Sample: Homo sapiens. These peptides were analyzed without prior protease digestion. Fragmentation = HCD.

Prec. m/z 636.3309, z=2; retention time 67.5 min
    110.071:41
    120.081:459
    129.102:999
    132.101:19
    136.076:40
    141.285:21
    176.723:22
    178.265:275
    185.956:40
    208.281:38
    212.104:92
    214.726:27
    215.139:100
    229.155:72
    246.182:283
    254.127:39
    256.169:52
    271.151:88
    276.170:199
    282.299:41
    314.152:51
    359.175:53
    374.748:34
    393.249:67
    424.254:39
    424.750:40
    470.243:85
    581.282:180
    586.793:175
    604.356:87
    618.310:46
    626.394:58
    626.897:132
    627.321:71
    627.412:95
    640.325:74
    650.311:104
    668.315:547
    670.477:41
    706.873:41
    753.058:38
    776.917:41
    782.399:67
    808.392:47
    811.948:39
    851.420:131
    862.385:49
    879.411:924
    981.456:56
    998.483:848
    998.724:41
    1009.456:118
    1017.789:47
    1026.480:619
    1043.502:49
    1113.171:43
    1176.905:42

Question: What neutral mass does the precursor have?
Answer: 1270.647 Da, found by subtracting 1.00728 from the m/z and multiplying the difference by 2.

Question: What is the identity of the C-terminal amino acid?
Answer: It is valine (V).

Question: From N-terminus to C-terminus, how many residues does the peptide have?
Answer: A total of 10 residues.

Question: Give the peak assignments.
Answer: 246.182 [y(2)+], 393.249 [y(3)+], 271.151 [b(2)+], 581.282 [b(4)+], 668.315 [b(5)+], 879.411 [b(7)+], 1026.480 [b(8)+], 229.155 [y(2)-NH3+], 254.127 [b(2)-NH3+], 650.311 [b(5)-H2O+], 862.385 [b(7)-NH3+], 1009.456 [b(8)-NH3+], 851.420 [a(7)+], 998.483 [a(8)+], 627.321 [parent-H2O++], 212.104 [int. PN], 276.170 [int. FK], 120.081 [immonium F], 136.076 [immonium Y]

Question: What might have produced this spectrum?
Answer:
1. NRYFSPNFKV - confident

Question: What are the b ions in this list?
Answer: b2, b4, b5, b7 and b8.

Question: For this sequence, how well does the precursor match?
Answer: The error is +1.1 ppm relative to the theoretical m/z of 636.3302.

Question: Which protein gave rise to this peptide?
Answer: Phosphatidylinositol 3,4,5-trisphosphate 3-phosphatase and dual-specificity protein phosphatase PTEN (PTEN, P60484), residues 334 to 343.